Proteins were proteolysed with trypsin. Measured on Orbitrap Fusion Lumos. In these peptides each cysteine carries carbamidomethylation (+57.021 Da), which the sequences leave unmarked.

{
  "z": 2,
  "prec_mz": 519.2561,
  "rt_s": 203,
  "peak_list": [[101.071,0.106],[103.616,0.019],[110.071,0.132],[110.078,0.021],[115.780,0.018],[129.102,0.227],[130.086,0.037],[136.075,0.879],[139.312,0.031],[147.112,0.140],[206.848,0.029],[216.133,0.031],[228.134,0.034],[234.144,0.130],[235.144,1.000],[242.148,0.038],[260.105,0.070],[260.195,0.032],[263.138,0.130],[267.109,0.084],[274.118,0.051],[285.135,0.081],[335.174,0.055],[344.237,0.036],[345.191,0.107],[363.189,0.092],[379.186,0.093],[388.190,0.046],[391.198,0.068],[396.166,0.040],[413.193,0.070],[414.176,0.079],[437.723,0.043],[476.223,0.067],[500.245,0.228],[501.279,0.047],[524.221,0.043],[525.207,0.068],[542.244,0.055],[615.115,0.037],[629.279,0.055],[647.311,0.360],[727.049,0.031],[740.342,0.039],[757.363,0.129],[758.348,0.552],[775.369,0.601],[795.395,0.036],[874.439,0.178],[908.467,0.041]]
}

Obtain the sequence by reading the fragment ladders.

Precursor m/z 519.2561, charge 2+, neutral mass 1036.498 Da.

In the y series, reading runs from the C-terminus and begins at water plus a proton (19.018):
y1 147.112: +128.094 = K
y2 234.144: +87.032 = S
y3 363.189: +129.045 = E
y4 500.245: +137.056 = H
y5 647.311: +147.066 = F
y6 775.369: +128.058 = Q
y7 874.439: +99.070 = V
Beyond the last y ion, up to the whole peptide (MH+): 163.07 = Y

b ions: N-terminus first, starting mass one proton (1.007):
b2 263.138: +262.131 = maybe V + Y; order not shown
b3 391.198: +128.060 = Q

Peptide match YVQFHESK; calc. mass 1036.498 Da.

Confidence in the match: high, 99%
What each peak is: 235.144 (a2) | 136.075 (Y immonium) | 775.369 (y6) | 758.348 (y6-NH3) | 647.311 (y5) | 500.245 (y4) | 129.102 (y1-H2O) | 874.439 (y7) | 147.112 (y1) | 110.071 (H immonium) | 263.138 (b2) | 234.144 (y2) | 757.363 (y6-H2O) | 101.071 (Q immonium) | 379.186 (y6-H2O^2) | 363.189 (y3) | 267.109 (int HE) | 285.135 (int FH) | 414.176 (int FHE) | 413.193 (int QFH) | 391.198 (b3) | 388.190 (y6^2) | 437.723 (y7^2) | 396.166 (int FHE-H2O) | 130.086 (y1-NH3) | 228.134 (int VQ) | 216.133 (y2-H2O)